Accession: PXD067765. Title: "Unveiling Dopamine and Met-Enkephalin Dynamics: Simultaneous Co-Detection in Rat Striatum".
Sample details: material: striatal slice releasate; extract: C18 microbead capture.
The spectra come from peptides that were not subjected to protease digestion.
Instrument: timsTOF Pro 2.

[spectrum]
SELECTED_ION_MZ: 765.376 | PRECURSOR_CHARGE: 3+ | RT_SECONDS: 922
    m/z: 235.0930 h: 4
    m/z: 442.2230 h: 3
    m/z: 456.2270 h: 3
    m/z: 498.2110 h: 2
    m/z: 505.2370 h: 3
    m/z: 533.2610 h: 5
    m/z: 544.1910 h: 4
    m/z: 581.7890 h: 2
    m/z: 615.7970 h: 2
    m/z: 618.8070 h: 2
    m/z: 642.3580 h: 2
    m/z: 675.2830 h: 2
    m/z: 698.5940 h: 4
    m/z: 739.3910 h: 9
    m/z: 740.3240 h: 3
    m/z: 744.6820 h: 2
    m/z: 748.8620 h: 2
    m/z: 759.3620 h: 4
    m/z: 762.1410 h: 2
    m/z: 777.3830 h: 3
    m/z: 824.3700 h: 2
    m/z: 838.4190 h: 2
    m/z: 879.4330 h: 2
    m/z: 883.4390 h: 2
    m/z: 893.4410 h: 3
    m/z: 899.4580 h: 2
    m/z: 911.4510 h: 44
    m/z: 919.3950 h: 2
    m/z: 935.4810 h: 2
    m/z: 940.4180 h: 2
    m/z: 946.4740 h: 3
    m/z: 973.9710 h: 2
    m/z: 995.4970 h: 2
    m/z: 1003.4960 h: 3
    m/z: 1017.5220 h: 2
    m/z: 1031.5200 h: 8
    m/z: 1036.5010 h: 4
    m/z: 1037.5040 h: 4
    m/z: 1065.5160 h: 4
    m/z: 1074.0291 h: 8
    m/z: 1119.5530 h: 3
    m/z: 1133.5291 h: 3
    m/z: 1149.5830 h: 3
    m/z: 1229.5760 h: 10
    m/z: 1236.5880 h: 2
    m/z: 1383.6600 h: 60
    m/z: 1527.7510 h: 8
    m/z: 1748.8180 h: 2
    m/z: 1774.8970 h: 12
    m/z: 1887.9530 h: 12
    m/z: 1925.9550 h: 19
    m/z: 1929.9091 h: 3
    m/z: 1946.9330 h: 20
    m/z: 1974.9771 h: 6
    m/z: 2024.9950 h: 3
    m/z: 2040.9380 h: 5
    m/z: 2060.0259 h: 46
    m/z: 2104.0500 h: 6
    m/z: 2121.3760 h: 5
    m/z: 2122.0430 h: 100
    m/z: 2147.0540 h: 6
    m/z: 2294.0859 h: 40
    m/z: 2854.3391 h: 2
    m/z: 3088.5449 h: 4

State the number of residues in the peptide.
Length: 22 residues.

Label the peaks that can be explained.
mz,ion
235.0930,y2
1003.4960,y9
1229.5760,y11
1383.6600,y13
748.8620,y14^2+
777.3830,y15^2+
1925.9550,y18
2024.9950,y19
2122.0430,y20
498.2110,b5
911.4510,b9
456.2270,b9^2+
1065.5160,b11
533.2610,b11^2+
581.7890,b12^2+
1946.9330,b19
973.9710,b19^2+
2060.0259,b20
2147.0540,b21
1074.0291,b21^2+
2104.0500,y20-H2O
893.4410,b9-H2O
1929.9091,b19-NH3
759.3620,parent-H2O^3+
2294.0859,parent
442.2230,internal DKPT

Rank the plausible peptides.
{"GDPVESRGLPGPEDDKPTVISE": 0.99}